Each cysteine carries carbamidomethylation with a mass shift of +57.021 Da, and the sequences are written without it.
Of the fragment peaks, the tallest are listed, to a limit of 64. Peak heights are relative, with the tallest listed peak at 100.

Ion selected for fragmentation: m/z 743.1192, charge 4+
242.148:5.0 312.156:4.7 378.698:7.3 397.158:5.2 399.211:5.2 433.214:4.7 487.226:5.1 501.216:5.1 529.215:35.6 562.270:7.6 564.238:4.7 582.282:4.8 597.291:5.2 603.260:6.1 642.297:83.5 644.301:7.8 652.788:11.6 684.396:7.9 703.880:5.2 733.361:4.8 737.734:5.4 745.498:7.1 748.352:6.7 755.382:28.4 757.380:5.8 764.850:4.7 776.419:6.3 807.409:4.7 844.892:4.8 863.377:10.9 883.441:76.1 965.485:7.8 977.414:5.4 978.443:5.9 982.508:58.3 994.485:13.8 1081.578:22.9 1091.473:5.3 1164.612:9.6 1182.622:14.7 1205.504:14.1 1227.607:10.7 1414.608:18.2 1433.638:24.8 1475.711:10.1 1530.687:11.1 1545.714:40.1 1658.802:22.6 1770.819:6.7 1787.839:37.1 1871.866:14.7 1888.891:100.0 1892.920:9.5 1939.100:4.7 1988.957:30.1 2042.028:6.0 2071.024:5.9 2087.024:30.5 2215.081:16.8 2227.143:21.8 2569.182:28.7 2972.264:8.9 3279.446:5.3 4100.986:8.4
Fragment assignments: 242.148 (internal LQ), 397.158 (b3-18), 399.211 (y3), 433.214 (b7-18^2+), 501.216 (a4), 529.215 (b4), 562.270 (y4), 603.260 (y9^2+), 642.297 (b5), 652.788 (y10^2+), 703.880 (b12-18^2+), 748.352 (y5), 755.382 (b6), 764.850 (y12-17^2+), 863.377 (y6), 883.441 (b7), 965.485 (b8-17), 977.414 (y7), 982.508 (b8), 994.485 (y16^2+), 1081.578 (b9), 1091.473 (y8), 1182.622 (b10), 1205.504 (y9), 1414.608 (y11-18), 1545.714 (y12), 1658.802 (y13), 1770.819 (y14-17), 1787.839 (y14), 1871.866 (y15-17), 1888.891 (y15), 2087.024 (y17), 2215.081 (y18)
Sequence: HNYNILQVVTELLQVNNNDWYSHR
How sure: 99%
Mods: none; Error: -3.5 ppm; Matched intensity: 72%; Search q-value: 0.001; Order not shown by the fragments: H1-N4, L13-Q14, S22-R24

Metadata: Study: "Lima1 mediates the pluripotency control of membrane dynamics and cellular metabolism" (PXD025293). The sample material stems from Mus musculus. The protein sample was treated with trypsin for digestion. Mass spectrometer used: timsTOF Pro. Where isotope peaks gave a fragment's charge, it was converted to its singly charged m/z.